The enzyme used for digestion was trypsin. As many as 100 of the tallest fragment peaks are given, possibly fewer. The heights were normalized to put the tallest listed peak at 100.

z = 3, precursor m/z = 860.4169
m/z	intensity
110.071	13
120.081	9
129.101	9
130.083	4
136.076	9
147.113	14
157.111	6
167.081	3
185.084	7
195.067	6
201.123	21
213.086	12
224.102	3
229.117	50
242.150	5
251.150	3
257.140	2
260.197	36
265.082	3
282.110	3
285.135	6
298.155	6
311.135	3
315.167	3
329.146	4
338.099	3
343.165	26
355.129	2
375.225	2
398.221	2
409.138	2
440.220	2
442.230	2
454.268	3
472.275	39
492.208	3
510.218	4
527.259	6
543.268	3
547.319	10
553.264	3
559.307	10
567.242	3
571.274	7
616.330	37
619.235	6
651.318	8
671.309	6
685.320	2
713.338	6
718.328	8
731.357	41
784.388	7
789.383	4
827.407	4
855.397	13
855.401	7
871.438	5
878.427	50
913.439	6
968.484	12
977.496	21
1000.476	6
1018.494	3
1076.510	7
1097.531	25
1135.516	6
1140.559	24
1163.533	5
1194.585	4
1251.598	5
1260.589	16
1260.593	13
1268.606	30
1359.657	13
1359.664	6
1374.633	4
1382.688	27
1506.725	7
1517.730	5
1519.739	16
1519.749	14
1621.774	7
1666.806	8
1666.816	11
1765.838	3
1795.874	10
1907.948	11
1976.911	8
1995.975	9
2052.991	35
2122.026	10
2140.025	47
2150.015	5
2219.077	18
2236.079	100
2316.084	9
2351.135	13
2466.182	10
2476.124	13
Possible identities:
  LDNPSGSLEFHLEYVFN[Deamidated]GSPDIK: firm
Modifications: deamidation on N17
Precursor mass error: +2.4 ppm
Backbone bonds with an ion: 21 of 22
Order not fixed by the main ion series: L12-E13
Assigned peaks:
* 110.071 = Imm-H
* 120.081 = Imm-F
* 129.101 = y1-H2O
* 136.076 = Imm-Y
* 147.113 = y1
* 201.123 = a2
* 213.086 = internal-PD
* 229.117 = b2
* 251.150 = internal-HL
* 257.140 = internal-FH-CO
* 260.197 = y2
* 285.135 = internal-FH
* 315.167 = a3
* 329.146 = internal-PSGS
* 343.165 = b3
* 375.225 = y3
* 398.221 = internal-FHL
* 440.220 = b4
* 442.230 = internal-PSGSL
* 454.268 = y4-H2O
* 472.275 = y4
* 510.218 = b5-NH3
* 527.259 = internal-LEFH
* 559.307 = y5
* 567.242 = b6-NH3
* 571.274 = internal-PSGSLE
* 616.330 = y6
* 671.309 = b7
* 713.338 = y7-H2O
* 731.357 = y7
* 784.388 = b8
* 878.427 = y8
* 913.439 = b9
* 977.496 = y9
* 1018.494 = y18-NH3^2
* 1140.559 = y10
* 1251.598 = y11-H2O
* 1382.688 = y12
* 1519.739 = y13
* 1666.816 = y14
* 1795.874 = y15
* 1995.975 = y17
* 2052.991 = y18
* 2122.026 = y19-H2O
* 2140.025 = y19
* 2219.077 = y20-H2O
* 2351.135 = y21
* 2466.182 = y22